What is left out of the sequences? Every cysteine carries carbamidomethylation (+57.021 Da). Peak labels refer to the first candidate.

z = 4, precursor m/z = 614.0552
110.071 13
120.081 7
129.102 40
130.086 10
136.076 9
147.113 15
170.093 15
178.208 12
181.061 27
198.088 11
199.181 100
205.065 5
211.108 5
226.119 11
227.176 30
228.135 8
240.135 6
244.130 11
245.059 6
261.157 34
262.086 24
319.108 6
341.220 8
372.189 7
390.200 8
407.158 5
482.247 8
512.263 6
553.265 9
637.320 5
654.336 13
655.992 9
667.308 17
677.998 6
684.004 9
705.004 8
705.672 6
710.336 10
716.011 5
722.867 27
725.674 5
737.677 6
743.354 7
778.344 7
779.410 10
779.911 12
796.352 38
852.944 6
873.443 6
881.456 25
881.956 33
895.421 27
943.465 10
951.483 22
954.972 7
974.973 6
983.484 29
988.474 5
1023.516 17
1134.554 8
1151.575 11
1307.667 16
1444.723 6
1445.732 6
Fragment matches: 147.113 = y1; 261.157 = y2; 390.200 = y3; 553.265 = y4; 667.308 = y5; 796.352 = y6; 895.421 = y7; 1023.516 = y8; 512.263 = y8++; 1151.575 = y9; 1307.667 = y11; 654.336 = y11++; 1444.723 = y12; 722.867 = y12++; 482.247 = y12+++; 779.410 = y13++; 852.944 = y14++; 881.456 = y15++; 954.972 = y16++; 983.484 = y17++; 655.992 = y17+++; 705.004 = y18+++; 227.176 = b2; 341.220 = b3; 129.102 = y1-H2O; 130.086 = y1-NH3; 244.130 = y2-NH3; 372.189 = y3-H2O; 778.344 = y6-H2O; 1134.554 = y9-NH3; 951.483 = y17-CH4SO++; 974.973 = y17-NH3++; 199.181 = a2; 205.065 = int M(ox)G; 228.135 = int LN; 262.086 = int NM(ox); 319.108 = int NM(ox)G; 407.158 = int ENY; 110.071 = imm. H; 120.081 = imm. F; 136.076 = imm. Y; 779.911 = y13++ iso1; 881.956 = y15++ iso1; 1445.732 = y12 iso1
Sequence: LLNM(ox)GM(ox)GFLHGVQKVENYENK (confidence 99%)
Molecular formula: C107H169N29O33S2
Error: +1.5 ppm
Residues whose order the peaks leave open: G11-V12

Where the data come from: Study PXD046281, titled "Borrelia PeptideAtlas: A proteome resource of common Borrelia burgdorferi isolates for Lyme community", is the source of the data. Material from Borreliella burgdorferi was analysed. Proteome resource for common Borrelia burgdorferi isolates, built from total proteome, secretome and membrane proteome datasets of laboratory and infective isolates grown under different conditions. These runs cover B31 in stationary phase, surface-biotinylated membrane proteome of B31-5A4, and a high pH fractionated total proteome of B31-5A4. Sample details: run type: fraction series; strain: B31-5A4; extract: total proteome, high pH reversed-phase fractionation; fraction: fraction 13.